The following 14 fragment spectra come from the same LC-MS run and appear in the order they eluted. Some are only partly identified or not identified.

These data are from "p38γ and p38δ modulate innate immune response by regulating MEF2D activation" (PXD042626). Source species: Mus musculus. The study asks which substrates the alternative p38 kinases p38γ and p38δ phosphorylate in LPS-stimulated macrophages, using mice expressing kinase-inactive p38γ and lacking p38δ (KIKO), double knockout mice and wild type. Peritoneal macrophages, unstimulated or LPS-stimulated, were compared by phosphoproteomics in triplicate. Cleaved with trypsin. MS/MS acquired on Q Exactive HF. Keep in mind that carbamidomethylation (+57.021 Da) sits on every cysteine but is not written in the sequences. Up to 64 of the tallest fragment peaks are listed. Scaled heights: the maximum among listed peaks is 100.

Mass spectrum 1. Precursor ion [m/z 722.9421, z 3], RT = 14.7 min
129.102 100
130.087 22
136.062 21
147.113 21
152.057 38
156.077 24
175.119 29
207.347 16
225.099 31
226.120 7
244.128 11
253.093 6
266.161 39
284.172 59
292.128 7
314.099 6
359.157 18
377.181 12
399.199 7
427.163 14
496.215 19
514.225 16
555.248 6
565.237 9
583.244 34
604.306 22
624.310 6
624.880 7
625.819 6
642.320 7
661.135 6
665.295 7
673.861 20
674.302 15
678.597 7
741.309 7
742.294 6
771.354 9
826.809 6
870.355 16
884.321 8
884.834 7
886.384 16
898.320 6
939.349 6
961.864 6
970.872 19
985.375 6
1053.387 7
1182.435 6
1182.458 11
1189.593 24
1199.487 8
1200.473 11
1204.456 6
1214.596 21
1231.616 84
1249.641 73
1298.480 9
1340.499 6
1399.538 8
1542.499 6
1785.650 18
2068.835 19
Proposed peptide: KDDSHSAEDS[Phospho]EDEKDDHK
Certainty: high, 99%
Formula: C81H124N25O43P; Mass error: +1.0 ppm; Protein: Nuclear ubiquitous casein and cyclin-dependent kinase substrate 1 (Nucks1, Q80XU3); Observed mass: 2165.804 Da; Residues whose order the peaks leave open: K1-D2, S4-H5, S6-A7, S10-E11
Ions assigned:
| m/z | ion |
|---|---|
| 129.102 | y1-H2O |
| 130.087 | y1-NH3 |
| 147.113 | y1 |
| 226.120 | b2-H2O |
| 244.128 | b2 |
| 266.161 | y2-H2O |
| 284.172 | y2 |
| 292.128 | b5^2+ |
| 359.157 | b3 |
| 377.181 | y6-H2O^2+ |
| 399.199 | y3 |
| 427.163 | b8-NH3^2+ |
| 496.215 | y4-H2O |
| 514.225 | y4 |
| 555.248 | a5 |
| 565.237 | b5-H2O |
| 583.244 | b5 |
| 624.310 | y5-H2O |
| 642.320 | y5 |
| 741.309 | b7 |
| 771.354 | y6 |
| 870.355 | b8 |
| 886.384 | y7 |
| 961.864 | b17-H3PO4^2+ |
| 970.872 | y17-H3PO4^2+ |
| 985.375 | b9 |
| 1182.435 | y9 |
| 1199.487 | y10-H3PO4 |
| 1298.480 | b12-H3PO4 |
| 1399.538 | y12-H3PO4 |
| 1785.650 | b16-H3PO4 |

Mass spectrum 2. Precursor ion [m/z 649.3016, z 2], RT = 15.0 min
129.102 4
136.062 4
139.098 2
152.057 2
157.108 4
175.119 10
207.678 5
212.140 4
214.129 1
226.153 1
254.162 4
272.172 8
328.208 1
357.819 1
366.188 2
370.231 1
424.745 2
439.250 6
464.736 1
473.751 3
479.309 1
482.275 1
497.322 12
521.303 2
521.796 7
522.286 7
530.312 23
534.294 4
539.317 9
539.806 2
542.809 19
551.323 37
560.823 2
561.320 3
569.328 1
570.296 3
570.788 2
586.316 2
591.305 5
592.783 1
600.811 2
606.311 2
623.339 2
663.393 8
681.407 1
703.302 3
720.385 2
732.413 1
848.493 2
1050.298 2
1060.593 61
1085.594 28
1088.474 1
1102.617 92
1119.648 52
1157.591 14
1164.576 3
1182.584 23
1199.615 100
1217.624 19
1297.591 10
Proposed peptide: RGRS[Phospho]PS[Phospho]PKPR
Certainty: fairly high, 90%
Formula: C47H86N20O19P2; Mass error: +2.6 ppm; Protein: Serine/arginine repetitive matrix protein 2 (Srrm2, Q8BTI8); Observed mass: 1296.589 Da; Residues whose order the peaks leave open: R1-G2, S4-S6, P7-K8
Ions assigned:
| m/z | ion |
|---|---|
| 157.108 | y1-H2O |
| 175.119 | y1 |
| 214.129 | b2 |
| 254.162 | y2-H2O |
| 272.172 | y2 |
| 370.231 | b3 |
| 439.250 | b4-H3PO4 |
| 479.309 | y4-H2O |
| 497.322 | y4 |
| 663.393 | y6-H3PO4 |
| 703.302 | b6-H3PO4 |
| 1297.591 | precursor |

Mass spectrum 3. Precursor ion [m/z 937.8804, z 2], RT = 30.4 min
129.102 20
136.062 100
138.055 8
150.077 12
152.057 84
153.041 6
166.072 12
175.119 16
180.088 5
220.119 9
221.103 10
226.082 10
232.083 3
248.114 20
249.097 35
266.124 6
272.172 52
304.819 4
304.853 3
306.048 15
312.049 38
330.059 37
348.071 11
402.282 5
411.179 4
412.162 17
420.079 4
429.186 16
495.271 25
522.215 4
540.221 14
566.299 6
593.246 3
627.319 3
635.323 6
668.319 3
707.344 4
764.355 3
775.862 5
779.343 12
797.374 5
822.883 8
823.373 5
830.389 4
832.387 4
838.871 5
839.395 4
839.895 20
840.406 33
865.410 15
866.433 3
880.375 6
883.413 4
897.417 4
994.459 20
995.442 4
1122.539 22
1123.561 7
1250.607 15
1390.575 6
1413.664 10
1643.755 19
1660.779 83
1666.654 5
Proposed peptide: QHYQKET[Phospho]ESAPGS[Phospho]PR
Certainty: medium, 65%
Other candidates: QHYQKETES[Phospho]APGS[Phospho]PR (very low, 35%)
The fragments leave the site open.
Protein: La-related protein 1 (Larp1, Q6ZQ58); Observed mass: 1873.746 Da
Ions assigned, assuming the first:
| m/z | ion |
|---|---|
| 175.119 | y1 |
| 248.114 | b2-H2O |
| 249.097 | b2-NH3 |
| 266.124 | b2 |
| 272.172 | y2 |
| 411.179 | b3-H2O |
| 412.162 | b3-NH3 |
| 429.186 | b3 |
| 495.271 | y5-H3PO4 |
| 540.221 | b4-NH3 |
| 566.299 | y6-H3PO4 |
| 593.246 | y5 |
| 668.319 | b5-NH3 |
| 897.417 | b7-H3PO4 |

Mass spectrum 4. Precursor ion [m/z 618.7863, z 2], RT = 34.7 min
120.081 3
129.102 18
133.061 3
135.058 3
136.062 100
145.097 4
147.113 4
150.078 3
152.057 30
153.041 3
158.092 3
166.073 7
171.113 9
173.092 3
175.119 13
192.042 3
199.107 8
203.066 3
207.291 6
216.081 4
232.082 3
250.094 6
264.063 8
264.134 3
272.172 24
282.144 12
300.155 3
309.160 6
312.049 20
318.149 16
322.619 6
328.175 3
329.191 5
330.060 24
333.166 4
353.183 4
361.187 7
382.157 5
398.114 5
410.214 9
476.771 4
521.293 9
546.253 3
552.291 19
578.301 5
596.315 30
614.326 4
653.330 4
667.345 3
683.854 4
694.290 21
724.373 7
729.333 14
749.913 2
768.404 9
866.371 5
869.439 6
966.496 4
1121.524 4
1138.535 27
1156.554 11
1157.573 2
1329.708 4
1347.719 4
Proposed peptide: ATPTTAPGTS[Phospho]PR
Certainty: fairly high, 85%
Other candidates: ATPTTAPGT[Phospho]SPR (very low, 10%)
The fragments leave the site open.
Formula: C48H82N15O21P; Mass error: +2.7 ppm; Protein: Arf-GAP with GTPase, ANK repeat and PH domain-containing protein 3 (Agap3, Q8VHH5); Observed mass: 1235.558 Da; Residues whose order the peaks leave open: A1-T2, P3-T4, T5-A6, P7-S10
Ions assigned, assuming the first:
| m/z | ion |
|---|---|
| 145.097 | a2 |
| 158.092 | y1-NH3 |
| 173.092 | b2 |
| 175.119 | y1 |
| 272.172 | y2 |
| 282.144 | internal TPT-H2O |
| 300.155 | internal TPT |
| 353.183 | b4-H2O |
| 596.315 | y6-H3PO4 |
| 667.345 | y7-H3PO4 |
| 694.290 | y6 |
| 768.404 | y8-H3PO4 |
| 866.371 | y8 |
| 869.439 | y9-H3PO4 |
| 966.496 | y10-H3PO4 |

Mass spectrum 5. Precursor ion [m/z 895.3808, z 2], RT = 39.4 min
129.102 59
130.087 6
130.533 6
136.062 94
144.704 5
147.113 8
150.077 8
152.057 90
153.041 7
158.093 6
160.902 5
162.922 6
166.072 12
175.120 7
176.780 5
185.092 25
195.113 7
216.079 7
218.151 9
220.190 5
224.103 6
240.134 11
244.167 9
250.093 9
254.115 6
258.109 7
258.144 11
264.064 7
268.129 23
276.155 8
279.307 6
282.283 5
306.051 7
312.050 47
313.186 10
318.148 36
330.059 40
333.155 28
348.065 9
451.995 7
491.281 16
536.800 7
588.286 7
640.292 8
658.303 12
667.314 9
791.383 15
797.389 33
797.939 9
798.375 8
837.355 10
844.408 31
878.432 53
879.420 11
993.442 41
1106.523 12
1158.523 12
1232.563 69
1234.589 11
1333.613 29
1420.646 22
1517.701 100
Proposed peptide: SSPSTGS[Phospho]LDSGNESKEK
Certainty: fairly high, 95%
Other candidates: SSPST[Phospho]GSLDSGNESKEK (very low, 5%)
The fragments leave the site open.
Formula: C67H113N20O35P; Mass error: +3.1 ppm; Protein: Arf-GAP with coiled-coil, ANK repeat and PH domain-containing protein 2 (Acap2, Q6ZQK5); Observed mass: 1788.747 Da; Residues whose order the peaks leave open: S1-S7, G11-E13, S14-K15
Ions assigned, assuming the first:
| m/z | ion |
|---|---|
| 129.102 | y1-H2O |
| 130.087 | y1-NH3 |
| 147.113 | y1 |
| 254.115 | b3-H2O |
| 258.144 | y2-H2O |
| 276.155 | y2 |
| 491.281 | y4 |
| 588.286 | y11-H3PO4^2+ |
| 667.314 | y13-H3PO4^2+ |
| 791.383 | y7 |
| 878.432 | y8 |
| 993.442 | y9 |
| 1106.523 | y10 |
| 1232.563 | y12-H3PO4 |
| 1333.613 | y13-H3PO4 |
| 1420.646 | y14-H3PO4 |
| 1517.701 | y15-H3PO4 |

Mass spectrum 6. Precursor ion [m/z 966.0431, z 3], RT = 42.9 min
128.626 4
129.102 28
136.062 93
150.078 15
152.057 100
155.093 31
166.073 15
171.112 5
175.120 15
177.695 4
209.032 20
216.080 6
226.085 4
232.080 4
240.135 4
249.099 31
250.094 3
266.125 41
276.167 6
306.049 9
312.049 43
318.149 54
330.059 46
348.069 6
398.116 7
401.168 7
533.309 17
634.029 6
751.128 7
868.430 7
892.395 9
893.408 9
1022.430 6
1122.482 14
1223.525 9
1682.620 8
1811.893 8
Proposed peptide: HQPT[Phospho]PTS[Phospho]DTSSESSATTEEDDEKTR
Certainty: very low, 10%
Other candidates: HQPT[Phospho]PTSDTSSES[Phospho]SATTEEDDEKTR (very low, 10%); HQPT[Phospho]PTSDTSS[Phospho]ESSATTEEDDEKTR (very low, 5%); HQPT[Phospho]PTSDTSSESS[Phospho]ATTEEDDEKTR (very low, 5%)
The fragments leave the site open.
Observed mass: 2895.107 Da
Ions assigned, assuming the first:
| m/z | ion |
|---|---|
| 175.120 | y1 |
| 249.099 | b2-NH3 |
| 266.125 | b2 |
| 276.167 | y2 |
| 533.309 | y4 |
| 892.395 | y7 |
| 1122.482 | y9 |
| 1223.525 | y10 |

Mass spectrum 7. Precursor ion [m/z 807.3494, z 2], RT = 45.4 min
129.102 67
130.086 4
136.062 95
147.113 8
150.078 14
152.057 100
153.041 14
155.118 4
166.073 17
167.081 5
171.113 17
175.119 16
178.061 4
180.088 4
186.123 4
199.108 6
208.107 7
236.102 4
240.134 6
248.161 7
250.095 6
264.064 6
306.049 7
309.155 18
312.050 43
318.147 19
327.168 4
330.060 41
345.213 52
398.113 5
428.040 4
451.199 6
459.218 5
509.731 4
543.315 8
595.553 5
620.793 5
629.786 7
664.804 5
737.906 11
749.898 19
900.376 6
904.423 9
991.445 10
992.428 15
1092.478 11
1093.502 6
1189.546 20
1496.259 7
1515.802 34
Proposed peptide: LGSS[Phospho]PTSSCNPTPTK
Certainty: fairly high, 90%
Other candidates: LGS[Phospho]SPTSSCNPTPTK (very low, 5%)
The fragments leave the site open.
Formula: C62H105N18O28PS; Mass error: +2.4 ppm; Protein: Cytospin-B (Specc1, Q5SXY1); Observed mass: 1612.684 Da; Residues whose order the peaks leave open: L1-G2, S3-S4, P5-T6, S8-N10, P11-T12
Ions assigned, assuming the first:
| m/z | ion |
|---|---|
| 129.102 | y1-H2O |
| 130.086 | y1-NH3 |
| 147.113 | y1 |
| 171.113 | b2 |
| 240.134 | b3-H2O |
| 248.161 | y2 |
| 327.168 | b4-H3PO4 |
| 345.213 | y3 |
| 543.315 | y5 |
| 629.786 | y12-H3PO4^2+ |
| 904.423 | y8 |
| 991.445 | y9 |
| 1189.546 | y11 |

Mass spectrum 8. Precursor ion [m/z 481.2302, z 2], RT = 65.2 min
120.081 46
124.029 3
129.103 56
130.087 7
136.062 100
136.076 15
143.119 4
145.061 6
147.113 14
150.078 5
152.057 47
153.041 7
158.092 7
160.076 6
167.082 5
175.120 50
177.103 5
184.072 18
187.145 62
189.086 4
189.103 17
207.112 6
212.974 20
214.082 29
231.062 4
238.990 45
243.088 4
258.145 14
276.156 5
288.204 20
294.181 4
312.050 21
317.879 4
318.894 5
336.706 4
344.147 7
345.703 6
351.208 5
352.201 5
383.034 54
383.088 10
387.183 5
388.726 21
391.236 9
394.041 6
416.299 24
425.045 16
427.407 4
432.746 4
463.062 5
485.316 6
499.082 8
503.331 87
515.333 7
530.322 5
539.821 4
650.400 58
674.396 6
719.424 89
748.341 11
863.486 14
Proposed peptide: SGS[Phospho]FSKLR
Certainty: high, 99%
Formula: C38H65N12O15P; Mass error: +3.0 ppm; Protein: Kinesin light chain (Klc1, A0A5F8MPZ2); Observed mass: 960.446 Da; Residues whose order the peaks leave open: S1-G2
Ions assigned:
| m/z | ion |
|---|---|
| 120.081 | imm. F |
| 145.061 | b2 |
| 158.092 | y1-NH3 |
| 175.120 | y1 |
| 214.082 | b3-H3PO4 |
| 288.204 | y2 |
| 388.726 | y7-H3PO4^2+ |
| 416.299 | y3 |
| 485.316 | y4-H2O |
| 503.331 | y4 |
| 650.400 | y5 |
| 719.424 | y6-H3PO4 |

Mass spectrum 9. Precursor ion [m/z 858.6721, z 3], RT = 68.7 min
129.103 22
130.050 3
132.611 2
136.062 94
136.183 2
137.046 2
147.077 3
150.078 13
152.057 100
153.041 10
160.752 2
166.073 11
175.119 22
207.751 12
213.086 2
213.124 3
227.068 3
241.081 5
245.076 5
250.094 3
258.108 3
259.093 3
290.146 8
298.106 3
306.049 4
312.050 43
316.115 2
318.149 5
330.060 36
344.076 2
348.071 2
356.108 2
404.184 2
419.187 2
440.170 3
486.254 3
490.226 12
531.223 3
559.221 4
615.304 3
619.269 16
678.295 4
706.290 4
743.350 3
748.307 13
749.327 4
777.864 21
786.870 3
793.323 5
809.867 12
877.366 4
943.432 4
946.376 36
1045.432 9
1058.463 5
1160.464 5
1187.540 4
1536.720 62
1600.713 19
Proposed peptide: KVEEEQEADEEDVS[Phospho]EEEAEDR
Certainty: high, 99%
Formula: C98H153N26O53P; Mass error: +5.1 ppm; Protein: Thioredoxin-related transmembrane protein 1 (Tmx1, Q8VBT0); Observed mass: 2572.994 Da; Residues whose order the peaks leave open: K1-E4, E7-A8, E10-S14
Ions assigned:
| m/z | ion |
|---|---|
| 175.119 | y1 |
| 290.146 | y2 |
| 298.106 | internal EAD-H2O |
| 316.115 | internal EAD |
| 419.187 | y3 |
| 486.254 | b4 |
| 490.226 | y4 |
| 615.304 | b5 |
| 619.269 | y5 |
| 743.350 | b6 |
| 748.307 | y6 |
| 877.366 | y7 |
| 943.432 | b8 |
| 946.376 | y8-H3PO4 |
| 1045.432 | y9-H3PO4 |
| 1058.463 | b9 |
| 1160.464 | y10-H3PO4 |

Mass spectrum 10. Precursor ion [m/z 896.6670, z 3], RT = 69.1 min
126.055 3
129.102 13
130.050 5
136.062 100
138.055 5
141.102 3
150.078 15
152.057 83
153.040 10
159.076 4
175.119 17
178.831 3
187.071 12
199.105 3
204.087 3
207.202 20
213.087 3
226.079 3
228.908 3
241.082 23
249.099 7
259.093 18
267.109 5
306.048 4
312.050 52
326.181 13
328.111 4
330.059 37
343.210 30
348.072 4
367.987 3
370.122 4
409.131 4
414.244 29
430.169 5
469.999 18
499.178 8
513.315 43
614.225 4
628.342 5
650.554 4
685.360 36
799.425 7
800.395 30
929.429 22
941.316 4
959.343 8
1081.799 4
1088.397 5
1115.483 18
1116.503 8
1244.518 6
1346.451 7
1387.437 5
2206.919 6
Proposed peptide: EHYS[Phospho]DSEEEEEEGEEDGDVAPAR
Certainty: low, 55%
Other candidates: EHYSDS[Phospho]EEEEEEGEEDGDVAPAR (low, 45%)
The fragments leave the site open.
Protein: Inner nuclear membrane protein Man1 (Lemd3, Q9WU40); Observed mass: 2686.979 Da
Ions assigned, assuming the first:
| m/z | ion |
|---|---|
| 175.119 | y1 |
| 249.099 | b2-H2O |
| 267.109 | b2 |
| 326.181 | y3-NH3 |
| 343.210 | y3 |
| 414.244 | y4 |
| 430.169 | b3 |
| 513.315 | y5 |
| 614.225 | b5-H3PO4 |
| 628.342 | y6 |
| 685.360 | y7 |
| 800.395 | y8 |
| 929.429 | y9 |
| 959.343 | b8-H3PO4 |
| 1088.397 | b9-H3PO4 |
| 1115.483 | y11 |
| 1244.518 | y12 |
| 1346.451 | b11-H3PO4 |

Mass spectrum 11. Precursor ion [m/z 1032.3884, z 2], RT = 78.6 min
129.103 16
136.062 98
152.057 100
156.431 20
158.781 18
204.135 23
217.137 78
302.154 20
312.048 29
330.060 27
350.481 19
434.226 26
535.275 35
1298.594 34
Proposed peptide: MLGEDS[Phospho]DEEEEANTTEGK
Certainty: low, 50%
Other candidates: MLGEDSDEEEEANT[Phospho]TEGK (very low, 10%)
The fragments leave the site open.
Observed mass: 2062.762 Da
Ions assigned, assuming the first:
| m/z | ion |
|---|---|
| 129.103 | y1-H2O |
| 204.135 | y2 |
| 217.137 | a2 |
| 302.154 | b3 |
| 434.226 | y4 |
| 535.275 | y5 |

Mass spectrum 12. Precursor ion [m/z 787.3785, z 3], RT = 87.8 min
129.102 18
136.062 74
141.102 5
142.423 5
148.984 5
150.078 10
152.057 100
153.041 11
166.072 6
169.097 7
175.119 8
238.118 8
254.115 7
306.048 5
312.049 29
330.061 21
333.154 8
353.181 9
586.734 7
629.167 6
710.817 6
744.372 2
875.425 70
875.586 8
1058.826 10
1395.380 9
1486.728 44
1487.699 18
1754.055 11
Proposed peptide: APS[Phospho]PAPSSVPLGSEKPSSVSQDR
Certainty: very low, 35%
Other candidates: APSPAPS[Phospho]SVPLGSEKPSSVSQDR (very low, 15%); APSPAPSS[Phospho]VPLGSEKPSSVSQDR (very low, 5%)
The fragments leave the site open.
Observed mass: 2359.114 Da
Ions assigned, assuming the first:
| m/z | ion |
|---|---|
| 141.102 | a2 |
| 169.097 | b2 |
| 175.119 | y1 |
| 238.118 | b3-H3PO4 |
| 353.181 | internal PAPS |
| 875.425 | y8 |
| 1486.728 | y14 |

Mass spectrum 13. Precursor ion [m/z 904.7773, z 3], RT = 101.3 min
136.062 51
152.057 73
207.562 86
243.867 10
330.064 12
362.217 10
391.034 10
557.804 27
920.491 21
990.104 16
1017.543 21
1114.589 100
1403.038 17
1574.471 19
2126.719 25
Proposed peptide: RCSSS[Phospho]LPPIQAPSHPPPQPPTQPR
Certainty: very low, 20%
Other candidates: RCSS[Phospho]SLPPIQAPSHPPPQPPTQPR (very low, 15%); RCS[Phospho]SSLPPIQAPSHPPPQPPTQPR (very low, 15%); RCSSSLPPIQAPS[Phospho]HPPPQPPTQPR (very low, 5%)
The fragments leave the site open.
Observed mass: 2711.310 Da
Ions assigned, assuming the first:
| m/z | ion |
|---|---|
| 557.804 | y10^2+ |
| 920.491 | y8 |
| 1017.543 | y9 |
| 1114.589 | y10 |

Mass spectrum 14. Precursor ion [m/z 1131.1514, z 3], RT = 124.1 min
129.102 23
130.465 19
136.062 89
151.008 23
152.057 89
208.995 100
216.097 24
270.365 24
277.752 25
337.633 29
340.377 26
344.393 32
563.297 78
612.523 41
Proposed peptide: NTQS[Phospho]EDNAELNSWNPQNEDPPRELCTPR
Certainty: very low, 30%
Other candidates: NTQSEDNAELNS[Phospho]WNPQNEDPPRELCTPR (very low, 20%)
The fragments leave the site open.
Observed mass: 3390.432 Da
Ions assigned, assuming the first:
| m/z | ion |
|---|---|
| 216.097 | b2 |
| 563.297 | y9^2+ |